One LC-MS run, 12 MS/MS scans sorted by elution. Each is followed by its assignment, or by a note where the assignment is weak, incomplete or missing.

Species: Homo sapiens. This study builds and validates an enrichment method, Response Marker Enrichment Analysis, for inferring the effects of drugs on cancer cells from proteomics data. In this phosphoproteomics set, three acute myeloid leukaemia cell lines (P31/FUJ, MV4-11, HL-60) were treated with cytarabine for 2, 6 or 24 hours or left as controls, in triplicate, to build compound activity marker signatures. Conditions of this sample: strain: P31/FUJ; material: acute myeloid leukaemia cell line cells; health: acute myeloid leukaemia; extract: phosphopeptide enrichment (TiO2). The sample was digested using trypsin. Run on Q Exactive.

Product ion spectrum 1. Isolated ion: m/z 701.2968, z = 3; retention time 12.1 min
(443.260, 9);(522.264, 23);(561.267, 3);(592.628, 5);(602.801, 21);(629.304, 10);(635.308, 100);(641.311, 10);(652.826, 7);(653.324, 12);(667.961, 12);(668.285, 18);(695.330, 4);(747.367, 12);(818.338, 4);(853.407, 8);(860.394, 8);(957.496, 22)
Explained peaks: y(4) 443.26, y(12)^2+ 653.32, y(14)^2+ 747.37, y(16)^2+ 853.41, y(9) 957.50
Proposed peptide: DNS[Phospho]PDSTPNHPSQTTPAQK, probability 90%
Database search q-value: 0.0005; Neutral mass: 2100.869 Da

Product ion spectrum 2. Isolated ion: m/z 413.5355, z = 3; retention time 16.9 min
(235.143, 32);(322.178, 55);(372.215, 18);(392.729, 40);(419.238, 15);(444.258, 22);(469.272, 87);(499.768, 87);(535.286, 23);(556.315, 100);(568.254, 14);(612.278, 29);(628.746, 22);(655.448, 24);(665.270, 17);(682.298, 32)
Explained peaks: y(4)^2+ 235.14, PALH internal 419.24, y(8)^2+ 444.26, y(4) 469.27, b(6)-98 535.29
Proposed peptide: S[Phospho]PSPALHPPQK, probability 55% / SPS[Phospho]PALHPPQK, probability 30%
Positional isomers that this scan does not fully resolve.
Neutral mass: 1237.585 Da

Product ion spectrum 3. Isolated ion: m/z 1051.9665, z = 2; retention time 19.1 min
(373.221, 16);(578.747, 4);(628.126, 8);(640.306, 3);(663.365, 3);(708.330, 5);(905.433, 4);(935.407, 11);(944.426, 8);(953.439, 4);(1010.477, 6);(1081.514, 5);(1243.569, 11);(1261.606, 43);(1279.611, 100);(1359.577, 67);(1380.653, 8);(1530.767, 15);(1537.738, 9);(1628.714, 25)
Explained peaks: y(3) 373.22, y(9)-18 905.43, y(10) 1010.48, y(11) 1081.51, y(13)-98 1261.61, y(13) 1359.58, y(16)-98 1530.77, y(16) 1628.71
Proposed peptide: SNVSSPATPT[Phospho]ASSSSSTTPTR, probability 35% / SNVSSPAT[Phospho]PTASSSSSTTPTR, probability 15% / SNVSSPATPTASSSSSTT[Phospho]PTR, probability 10% / SNVSS[Phospho]PATPTASSSSSTTPTR, probability 5%
Positional isomers that this scan does not fully resolve.
Neutral mass: 2101.918 Da

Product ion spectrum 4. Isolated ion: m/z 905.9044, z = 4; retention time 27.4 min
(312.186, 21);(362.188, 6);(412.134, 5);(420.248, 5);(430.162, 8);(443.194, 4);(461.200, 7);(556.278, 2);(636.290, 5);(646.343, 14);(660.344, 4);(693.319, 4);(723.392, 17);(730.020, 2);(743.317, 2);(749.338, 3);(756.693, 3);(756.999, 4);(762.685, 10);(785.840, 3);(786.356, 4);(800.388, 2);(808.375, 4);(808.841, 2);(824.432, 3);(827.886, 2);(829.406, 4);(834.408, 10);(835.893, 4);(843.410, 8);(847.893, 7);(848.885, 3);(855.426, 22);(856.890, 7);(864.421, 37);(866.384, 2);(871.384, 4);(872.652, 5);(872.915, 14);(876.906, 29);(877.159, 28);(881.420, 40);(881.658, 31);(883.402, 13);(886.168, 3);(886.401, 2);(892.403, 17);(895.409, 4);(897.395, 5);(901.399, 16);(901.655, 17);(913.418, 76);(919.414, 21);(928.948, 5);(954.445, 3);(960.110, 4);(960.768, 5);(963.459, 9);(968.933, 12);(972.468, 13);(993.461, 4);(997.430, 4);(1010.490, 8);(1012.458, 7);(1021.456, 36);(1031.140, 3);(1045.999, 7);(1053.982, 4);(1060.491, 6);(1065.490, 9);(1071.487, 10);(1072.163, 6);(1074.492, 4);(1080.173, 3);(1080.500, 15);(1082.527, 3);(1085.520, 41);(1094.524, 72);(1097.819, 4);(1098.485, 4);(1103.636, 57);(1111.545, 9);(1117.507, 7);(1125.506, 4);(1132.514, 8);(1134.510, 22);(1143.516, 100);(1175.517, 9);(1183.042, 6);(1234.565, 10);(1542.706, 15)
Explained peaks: y(10)^2+ 556.28, b(11)^2+ 636.29, y(13)^2+ 693.32, y(6) 723.39, b(6) 743.32, b(13)^2+ 749.34, y(7) 824.43, b(17)-98^2+ 843.41, b(16)^2+ 848.89, y(8)-17 864.42, precursor-98^4+ 881.42, b(17)-18^2+ 883.40, b(17)^2+ 892.40, precursor-18^4+ 901.40, precursor-17^4+ 901.66, y(17)^2+ 919.41, y(28)^3+ 960.11, y(9)-17 993.46, y(9) 1010.49, y(30)^3+ 1031.14, b(20)^2+ 1053.98, b(31)^3+ 1065.49, y(31)^3+ 1080.17, y(10)-17 1094.52, y(10) 1111.55, b(23)^2+ 1175.52
Proposed peptide: KS[Phospho]SFNVSDVARPEAAGSPPEEGGC[Carbamidomethyl]TEGTPAKDHR, probability 45% / KSS[Phospho]FNVSDVARPEAAGSPPEEGGC[Carbamidomethyl]TEGTPAKDHR, probability 40%
Positional isomers that this scan does not fully resolve.
Neutral mass: 3619.588 Da

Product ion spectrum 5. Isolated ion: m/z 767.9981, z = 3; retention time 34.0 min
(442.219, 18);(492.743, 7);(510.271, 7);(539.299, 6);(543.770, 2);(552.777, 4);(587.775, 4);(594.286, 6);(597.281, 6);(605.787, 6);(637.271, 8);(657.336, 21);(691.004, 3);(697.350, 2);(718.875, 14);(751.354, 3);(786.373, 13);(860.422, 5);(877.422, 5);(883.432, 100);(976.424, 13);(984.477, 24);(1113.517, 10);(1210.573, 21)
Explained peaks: y(7)^2+ 442.22, y(8)^2+ 492.74, y(4) 510.27, y(10)-17^2+ 597.28, y(10)^2+ 605.79, y(5) 657.34, b(6) 751.35, y(6) 786.37, y(7) 883.43, y(8) 984.48, y(9) 1113.52, y(10) 1210.57
Proposed peptide: KRPTS[Phospho]TSSS[Phospho]PETPEFSTFR, probability 15% / KRPTSTS[Phospho]SS[Phospho]PETPEFSTFR, probability 15% / KRPTSTSS[Phospho]S[Phospho]PETPEFSTFR, probability 15% / KRPT[Phospho]STSSS[Phospho]PETPEFSTFR, probability 10%
Positional isomers that this scan does not fully resolve.
Neutral mass: 2300.972 Da

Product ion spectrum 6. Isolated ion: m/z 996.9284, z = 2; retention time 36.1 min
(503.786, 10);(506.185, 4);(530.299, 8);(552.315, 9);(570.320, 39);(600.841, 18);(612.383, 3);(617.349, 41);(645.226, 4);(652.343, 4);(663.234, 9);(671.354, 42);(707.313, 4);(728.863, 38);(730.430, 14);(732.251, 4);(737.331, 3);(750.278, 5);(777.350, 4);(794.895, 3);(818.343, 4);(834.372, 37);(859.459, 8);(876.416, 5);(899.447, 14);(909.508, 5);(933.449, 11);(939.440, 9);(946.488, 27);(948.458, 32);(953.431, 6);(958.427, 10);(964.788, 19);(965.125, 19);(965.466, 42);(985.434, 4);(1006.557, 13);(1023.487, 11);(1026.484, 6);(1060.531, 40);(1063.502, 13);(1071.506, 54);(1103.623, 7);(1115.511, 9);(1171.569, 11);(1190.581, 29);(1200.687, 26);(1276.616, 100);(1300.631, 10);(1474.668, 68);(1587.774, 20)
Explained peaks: y(4) 530.30, y(5) 617.35, y(6) 730.43, y(14)-18^2+ 834.37, y(7) 859.46, y(8) 946.49, y(16)^2+ 953.43, y(9) 1060.53, y(10)-18 1171.57, y(11) 1276.62, y(13)-98 1474.67, y(14)-98 1587.77
Proposed peptide: SGYIS[Phospho]ESENSEISQQVR, probability 98%
Neutral mass: 1991.842 Da

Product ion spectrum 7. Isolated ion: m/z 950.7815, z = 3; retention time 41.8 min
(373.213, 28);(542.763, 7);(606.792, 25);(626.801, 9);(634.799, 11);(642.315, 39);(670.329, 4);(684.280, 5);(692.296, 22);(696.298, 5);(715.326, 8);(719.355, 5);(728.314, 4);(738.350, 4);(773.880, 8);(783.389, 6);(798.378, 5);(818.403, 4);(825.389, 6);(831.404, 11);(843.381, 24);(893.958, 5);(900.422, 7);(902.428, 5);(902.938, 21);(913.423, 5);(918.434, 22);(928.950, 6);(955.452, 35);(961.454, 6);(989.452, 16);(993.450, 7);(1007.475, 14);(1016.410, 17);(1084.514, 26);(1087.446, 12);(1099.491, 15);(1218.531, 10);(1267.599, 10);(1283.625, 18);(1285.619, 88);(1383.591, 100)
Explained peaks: y(3) 373.21, y(13)^2+ 692.30, b(6) 715.33, b(7)-18 825.39, y(8)-98 831.40, b(7) 843.38, y(9)-98 918.43, y(10)-98 989.45, y(9) 1016.41, b(9) 1084.51, y(10) 1087.45, b(11) 1283.63, y(13)-98 1285.62, y(13) 1383.59
Proposed peptide: ISEEQQQLQQALAPAQASSNSST[Phospho]PTR, probability 45% / ISEEQQQLQQALAPAQASSNSS[Phospho]TPTR, probability 20% / ISEEQQQLQQALAPAQASSNS[Phospho]STPTR, probability 15% / ISEEQQQLQQALAPAQASS[Phospho]NSSTPTR, probability 5%
Positional isomers that this scan does not fully resolve.
Neutral mass: 2849.323 Da

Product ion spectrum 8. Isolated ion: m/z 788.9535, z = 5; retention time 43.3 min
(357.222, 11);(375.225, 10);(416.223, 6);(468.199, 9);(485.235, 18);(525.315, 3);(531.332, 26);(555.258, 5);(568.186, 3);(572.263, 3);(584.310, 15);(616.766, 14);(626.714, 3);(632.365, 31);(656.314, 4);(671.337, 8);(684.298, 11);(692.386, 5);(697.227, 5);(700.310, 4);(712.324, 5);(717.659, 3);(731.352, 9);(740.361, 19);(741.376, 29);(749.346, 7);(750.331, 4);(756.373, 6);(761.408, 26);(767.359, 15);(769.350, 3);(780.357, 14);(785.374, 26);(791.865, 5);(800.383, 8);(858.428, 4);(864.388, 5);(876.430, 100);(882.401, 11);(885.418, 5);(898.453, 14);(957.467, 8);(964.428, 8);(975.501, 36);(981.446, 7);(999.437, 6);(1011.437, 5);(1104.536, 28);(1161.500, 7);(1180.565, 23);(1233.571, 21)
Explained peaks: y(3) 375.23, b(5) 485.24, b(6) 584.31, y(6) 632.37, b(7) 671.34, y(7) 761.41, b(8)-18 767.36, precursor-98^5+ 769.35, b(8) 785.37, y(8)-18 858.43, y(8) 876.43, b(9) 898.45, y(9) 975.50, y(10) 1104.54, y(11) 1233.57
Proposed peptide: VQGEAVSNIQENTQTPTVQEES[Phospho]EEEEVDETGVEVK, probability 35% / VQGEAVSNIQENTQT[Phospho]PTVQEESEEEEVDETGVEVK, probability 30% / VQGEAVSNIQENTQTPT[Phospho]VQEESEEEEVDETGVEVK, probability 20% / VQGEAVSNIQENT[Phospho]QTPTVQEESEEEEVDETGVEVK, probability 5%
Positional isomers that this scan does not fully resolve.
Neutral mass: 3939.731 Da

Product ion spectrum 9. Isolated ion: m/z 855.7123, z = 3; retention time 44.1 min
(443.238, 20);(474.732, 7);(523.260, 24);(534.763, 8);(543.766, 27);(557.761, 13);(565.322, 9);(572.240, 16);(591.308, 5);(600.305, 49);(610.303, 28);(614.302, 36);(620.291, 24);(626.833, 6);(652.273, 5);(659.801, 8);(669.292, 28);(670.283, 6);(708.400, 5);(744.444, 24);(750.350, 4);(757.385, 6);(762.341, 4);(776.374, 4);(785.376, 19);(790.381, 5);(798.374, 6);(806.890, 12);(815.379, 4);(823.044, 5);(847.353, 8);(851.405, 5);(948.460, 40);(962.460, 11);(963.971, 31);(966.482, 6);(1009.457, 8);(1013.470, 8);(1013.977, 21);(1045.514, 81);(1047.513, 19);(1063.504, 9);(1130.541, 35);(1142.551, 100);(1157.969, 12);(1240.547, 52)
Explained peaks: b(4) 443.24, y(9)-98^2+ 474.73, y(10)-98^2+ 523.26, y(10)^2+ 572.24, y(5) 610.30, y(12)^2+ 669.29, y(7)-98 750.35, b(8) 815.38, precursor-98^3+ 823.04, y(8)-98 851.41, y(9)-98 948.46, b(9) 962.46, y(10)-98 1045.51, y(20)-98^2+ 1063.50, b(11)-98 1130.54, y(11)-98 1142.55, y(11) 1240.55
Proposed peptide: IPMTPTSSFVS[Phospho]PPPPTAS[Phospho]PHSNR, probability 55% / IPMT[Phospho]PTSSFVSPPPPTAS[Phospho]PHSNR, probability 15% / IPMTPTSSFVS[Phospho]PPPPT[Phospho]ASPHSNR, probability 5%
Positional isomers that this scan does not fully resolve.
Neutral mass: 2564.115 Da

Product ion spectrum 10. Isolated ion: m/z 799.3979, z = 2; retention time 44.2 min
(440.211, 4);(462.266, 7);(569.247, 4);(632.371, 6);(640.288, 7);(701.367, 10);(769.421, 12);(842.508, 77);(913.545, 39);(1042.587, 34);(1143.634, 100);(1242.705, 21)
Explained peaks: y(4) 462.27, y(6) 632.37, y(8) 842.51, y(9) 913.55, y(10) 1042.59, y(11) 1143.63, y(12) 1242.71
Proposed peptide: S[Phospho]STVTEAPIAVVTSR, probability 50% / SS[Phospho]TVTEAPIAVVTSR, probability 40% / SST[Phospho]VTEAPIAVVTSR, probability 10%
Positional isomers that this scan does not fully resolve.
Neutral mass: 1596.781 Da

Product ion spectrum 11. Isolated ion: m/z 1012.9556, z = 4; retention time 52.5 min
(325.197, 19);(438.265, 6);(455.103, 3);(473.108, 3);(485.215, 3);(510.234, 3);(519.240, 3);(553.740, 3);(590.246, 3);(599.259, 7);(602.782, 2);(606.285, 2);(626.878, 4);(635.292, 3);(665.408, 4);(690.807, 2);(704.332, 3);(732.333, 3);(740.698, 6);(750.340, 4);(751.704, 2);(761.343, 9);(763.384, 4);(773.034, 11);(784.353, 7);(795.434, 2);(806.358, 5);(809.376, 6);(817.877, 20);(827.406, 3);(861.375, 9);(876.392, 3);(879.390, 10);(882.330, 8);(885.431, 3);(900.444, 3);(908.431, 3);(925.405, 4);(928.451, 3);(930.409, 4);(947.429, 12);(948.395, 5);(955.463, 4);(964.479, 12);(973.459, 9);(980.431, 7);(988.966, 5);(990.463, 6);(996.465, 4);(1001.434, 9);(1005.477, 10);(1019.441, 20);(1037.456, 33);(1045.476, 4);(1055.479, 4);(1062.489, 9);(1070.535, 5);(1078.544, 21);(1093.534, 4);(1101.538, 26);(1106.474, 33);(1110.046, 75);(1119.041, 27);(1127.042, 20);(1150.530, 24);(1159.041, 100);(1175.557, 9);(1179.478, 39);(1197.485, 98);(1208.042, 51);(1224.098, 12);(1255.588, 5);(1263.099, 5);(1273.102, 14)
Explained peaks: C[Carbamidomethyl]PLN internal 485.22, b(10)-18^2+ 510.23, b(10)^2+ 519.24, b(11)-18^2+ 590.25, y(6)-98 665.41, b(7)-18 732.33, b(7) 750.34, b(14)^2+ 761.34, y(6) 763.38, b(15)-17^2+ 809.38, b(15)^2+ 817.88, b(8)-18 861.38, b(8) 879.39, b(9)-18 948.40, b(10)-18 1019.44, b(10) 1037.46, y(20)-98^2+ 1159.04, b(11)-18 1179.48, b(11) 1197.49, y(20)^2+ 1208.04, b(23)^2+ 1255.59
Proposed peptide: EGPTDHLESAC[Carbamidomethyl]PLNLPLQNNHTAADM[Oxidation]YLS[Phospho]PVRS[Phospho]PK, probability 35% / EGPTDHLESAC[Carbamidomethyl]PLNLPLQNNHTAADM[Oxidation]Y[Phospho]LSPVRS[Phospho]PK, probability 20%
Positional isomers that this scan does not fully resolve.
Neutral mass: 4047.793 Da

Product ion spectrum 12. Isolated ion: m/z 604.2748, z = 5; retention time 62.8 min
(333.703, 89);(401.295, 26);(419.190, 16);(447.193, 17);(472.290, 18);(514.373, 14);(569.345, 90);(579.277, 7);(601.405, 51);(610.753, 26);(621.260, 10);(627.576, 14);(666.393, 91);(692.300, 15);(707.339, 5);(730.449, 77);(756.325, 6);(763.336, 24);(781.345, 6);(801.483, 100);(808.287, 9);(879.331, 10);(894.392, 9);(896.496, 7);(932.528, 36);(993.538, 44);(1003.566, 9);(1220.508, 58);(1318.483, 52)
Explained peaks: y(6)^2+ 333.70, y(4) 472.29, y(5) 569.35, b(5) 579.28, b(11)-98^2+ 610.75, y(6) 666.39, b(6) 707.34, y(8) 896.50, y(9) 993.54, b(11)-98 1220.51, b(11) 1318.48
Proposed peptide: KTSFDQDS[Phospho]DVDIFPSDFPTEPPSLPR, probability 80%
Neutral mass: 3016.338 Da